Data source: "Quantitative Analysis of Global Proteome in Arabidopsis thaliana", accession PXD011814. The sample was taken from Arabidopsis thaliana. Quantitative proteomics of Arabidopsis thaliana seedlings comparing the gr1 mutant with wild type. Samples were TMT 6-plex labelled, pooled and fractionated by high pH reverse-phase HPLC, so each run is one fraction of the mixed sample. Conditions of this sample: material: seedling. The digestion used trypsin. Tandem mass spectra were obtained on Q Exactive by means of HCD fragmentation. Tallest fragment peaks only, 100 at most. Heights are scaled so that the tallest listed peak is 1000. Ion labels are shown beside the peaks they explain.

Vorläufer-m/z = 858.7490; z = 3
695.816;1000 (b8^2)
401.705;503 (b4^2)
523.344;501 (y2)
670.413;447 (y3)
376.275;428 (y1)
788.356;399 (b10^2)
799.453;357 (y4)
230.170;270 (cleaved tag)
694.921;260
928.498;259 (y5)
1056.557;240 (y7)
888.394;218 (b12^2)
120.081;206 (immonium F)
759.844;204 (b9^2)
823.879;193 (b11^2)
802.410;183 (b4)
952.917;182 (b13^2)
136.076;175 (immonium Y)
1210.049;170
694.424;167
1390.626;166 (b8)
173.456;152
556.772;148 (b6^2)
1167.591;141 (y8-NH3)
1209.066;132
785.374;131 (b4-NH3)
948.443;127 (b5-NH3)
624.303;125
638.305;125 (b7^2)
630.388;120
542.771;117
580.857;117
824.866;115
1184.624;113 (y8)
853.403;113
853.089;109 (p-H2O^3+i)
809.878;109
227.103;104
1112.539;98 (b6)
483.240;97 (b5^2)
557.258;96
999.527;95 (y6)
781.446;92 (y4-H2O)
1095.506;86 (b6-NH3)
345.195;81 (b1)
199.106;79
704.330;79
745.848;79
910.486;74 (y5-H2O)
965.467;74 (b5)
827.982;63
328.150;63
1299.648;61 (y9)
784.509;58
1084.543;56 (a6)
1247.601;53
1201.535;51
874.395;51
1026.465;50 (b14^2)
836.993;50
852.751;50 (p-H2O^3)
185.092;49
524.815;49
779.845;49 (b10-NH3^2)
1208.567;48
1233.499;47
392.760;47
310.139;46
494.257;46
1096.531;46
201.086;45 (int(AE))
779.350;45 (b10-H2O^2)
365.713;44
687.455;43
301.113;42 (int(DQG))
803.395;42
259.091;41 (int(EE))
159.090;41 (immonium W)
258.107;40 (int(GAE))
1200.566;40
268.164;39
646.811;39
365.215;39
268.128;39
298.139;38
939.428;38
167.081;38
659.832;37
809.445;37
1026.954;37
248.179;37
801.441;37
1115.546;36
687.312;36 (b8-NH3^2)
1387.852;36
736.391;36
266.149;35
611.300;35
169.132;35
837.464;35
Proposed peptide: (tmt)-DRWDYFYDQGAEEFFK(tmt)
P(correct): 99%
Modifications: a TMT 6/10/11-plex tag on the N-terminus and a TMT 6/10/11-plex tag on K16
Molecular formula: C116[13C]8H166N24[15N]2O34
Precursor mass error: -0.7 ppm
Share of listed intensity explained: 68%
Cleavages seen: 13 of 15
Neutral mass: 2573.225 Da
Order not fixed by the main ion series: R2-D4